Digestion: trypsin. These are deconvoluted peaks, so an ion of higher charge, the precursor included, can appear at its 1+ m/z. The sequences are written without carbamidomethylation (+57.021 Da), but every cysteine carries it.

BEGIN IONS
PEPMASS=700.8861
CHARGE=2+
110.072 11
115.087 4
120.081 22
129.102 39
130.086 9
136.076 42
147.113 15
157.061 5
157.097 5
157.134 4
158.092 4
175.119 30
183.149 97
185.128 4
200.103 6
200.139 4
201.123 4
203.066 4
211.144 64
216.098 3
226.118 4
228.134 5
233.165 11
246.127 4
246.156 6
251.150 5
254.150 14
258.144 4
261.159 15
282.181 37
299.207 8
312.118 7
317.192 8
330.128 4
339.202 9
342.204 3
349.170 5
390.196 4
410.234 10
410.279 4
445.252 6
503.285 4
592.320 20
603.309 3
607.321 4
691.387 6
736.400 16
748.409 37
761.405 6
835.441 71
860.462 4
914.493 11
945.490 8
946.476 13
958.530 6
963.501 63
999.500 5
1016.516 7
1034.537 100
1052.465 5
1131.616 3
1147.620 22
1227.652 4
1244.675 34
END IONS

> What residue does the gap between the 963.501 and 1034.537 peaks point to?
The distance between the peaks is 71.036, which fits the residue mass of alanine (A), 71.037.

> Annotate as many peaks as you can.
  120.08 imm F
  129.10 a(2)
  157.10 b(2)
  157.13 LA-CO internal
  158.09 y(1)-NH3
  175.12 y(1)
  183.15 PL-CO internal
  185.13 LA internal
  200.10 AQ internal
  211.14 PL internal
  216.10 QS internal
  246.16 y(2)
  254.15 b(3)
  282.18 PLA internal
  317.19 y(3)
  445.25 y(4)
  592.32 y(5)
  691.39 y(6)
  748.41 y(7)
  835.44 y(8)
  945.49 y(9)-H2O
  946.48 y(9)-NH3
  963.50 y(9)
  1034.54 y(10)
  1147.62 y(11)
  1227.65 y(12)-NH3
  1244.68 y(12)

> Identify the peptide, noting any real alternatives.
GVPLAQSGVFQAAR
P(correct): 0.99

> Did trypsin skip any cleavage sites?
No missed cleavages.

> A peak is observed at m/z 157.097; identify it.
At m/z 157.097 the ion is b(2), which denotes the first 2 residues (GV), charge 1+.

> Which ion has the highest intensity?
Identity of m/z 1034.537: y(10) - the last 10 residues (AQSGVFQAAR), charge 1+.